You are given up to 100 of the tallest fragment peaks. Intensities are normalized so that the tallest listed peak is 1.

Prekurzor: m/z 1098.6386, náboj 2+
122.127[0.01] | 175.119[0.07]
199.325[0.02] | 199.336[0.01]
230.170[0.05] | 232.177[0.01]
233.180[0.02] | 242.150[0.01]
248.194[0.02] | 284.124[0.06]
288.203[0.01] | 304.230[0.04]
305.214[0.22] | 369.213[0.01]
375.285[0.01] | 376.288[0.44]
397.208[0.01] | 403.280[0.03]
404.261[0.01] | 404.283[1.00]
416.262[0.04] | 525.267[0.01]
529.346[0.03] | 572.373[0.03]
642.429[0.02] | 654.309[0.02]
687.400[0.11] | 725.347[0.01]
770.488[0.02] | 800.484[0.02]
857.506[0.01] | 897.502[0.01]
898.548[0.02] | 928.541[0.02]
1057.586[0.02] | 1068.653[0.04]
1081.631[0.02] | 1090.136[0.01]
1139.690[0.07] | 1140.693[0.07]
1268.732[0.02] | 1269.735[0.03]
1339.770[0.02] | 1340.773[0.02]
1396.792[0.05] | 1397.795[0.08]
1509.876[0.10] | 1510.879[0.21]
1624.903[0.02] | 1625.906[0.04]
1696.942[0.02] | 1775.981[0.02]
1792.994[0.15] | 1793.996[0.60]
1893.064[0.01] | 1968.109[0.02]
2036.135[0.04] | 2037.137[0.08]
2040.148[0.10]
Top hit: (+304.21)-VPADLGAEAGLQQLLGALR, high
Backbone bonds with an ion: 15 of 18 | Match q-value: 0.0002 | Protein: Sepiapterin reductase (SPR, P35270) | Residues: 66-84 | Protein's organism: Homo sapiens | Order not shown by the fragments: P2-A3, G10-L11, G16-A17
Peak labels:
- 175.119: y1
- 242.150: internal-LQ
- 284.124: internal-PAD
- 288.203: y2
- 305.214: cleaved tag
- 376.288: a1
- 397.208: internal-PADL
- 404.283: b1
- 416.262: y4
- 525.267: internal-PADLGA
- 529.346: y5
- 572.373: b3
- 642.429: y6
- 687.400: b4
- 770.488: y7
- 800.484: b5
- 857.506: b6
- 898.548: y8
- 928.541: b7
- 1057.586: b8
- 1068.653: y10
- 1139.690: y11
- 1140.693: y11+i
- 1268.732: y12
- 1269.735: y12+i
- 1339.770: y13
- 1340.773: y13+i
- 1396.792: y14
- 1397.795: y14+i
- 1509.876: y15
- 1624.903: y16
- 1775.981: y18-17
- 1792.994: y18

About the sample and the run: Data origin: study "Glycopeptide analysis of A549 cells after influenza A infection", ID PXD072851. Sample details: organism: Homo sapiens; influenza A virus; strain: A549; material: cells; fraction: F13. Digestion enzyme: trypsin. Method used for fragmentation: HCD.